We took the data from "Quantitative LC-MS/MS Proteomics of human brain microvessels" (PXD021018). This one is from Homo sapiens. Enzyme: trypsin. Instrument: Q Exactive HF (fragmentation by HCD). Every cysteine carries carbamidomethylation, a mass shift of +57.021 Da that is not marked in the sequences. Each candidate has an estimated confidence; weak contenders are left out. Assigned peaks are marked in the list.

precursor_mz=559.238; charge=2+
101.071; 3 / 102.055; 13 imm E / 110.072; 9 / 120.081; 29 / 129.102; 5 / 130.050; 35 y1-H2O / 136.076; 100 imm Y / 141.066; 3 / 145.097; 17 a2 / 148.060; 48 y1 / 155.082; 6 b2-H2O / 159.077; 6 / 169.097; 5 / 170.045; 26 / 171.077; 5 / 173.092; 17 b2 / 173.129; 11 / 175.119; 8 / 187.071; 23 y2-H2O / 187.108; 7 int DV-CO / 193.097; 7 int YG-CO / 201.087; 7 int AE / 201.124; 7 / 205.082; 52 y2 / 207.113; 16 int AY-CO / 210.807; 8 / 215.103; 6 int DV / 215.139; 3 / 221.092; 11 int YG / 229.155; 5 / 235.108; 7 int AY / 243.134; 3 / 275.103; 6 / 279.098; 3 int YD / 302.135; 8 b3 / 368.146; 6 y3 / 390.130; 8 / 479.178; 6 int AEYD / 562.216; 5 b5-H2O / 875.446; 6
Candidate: TAEYDVAYGE
Confidence in the match: confident
Chemical formula: C49H68N10O20; Calculated monoisotopic mass: 1116.4611 Da; Species: Homo sapiens; Cleavage: one end was not made by the enzyme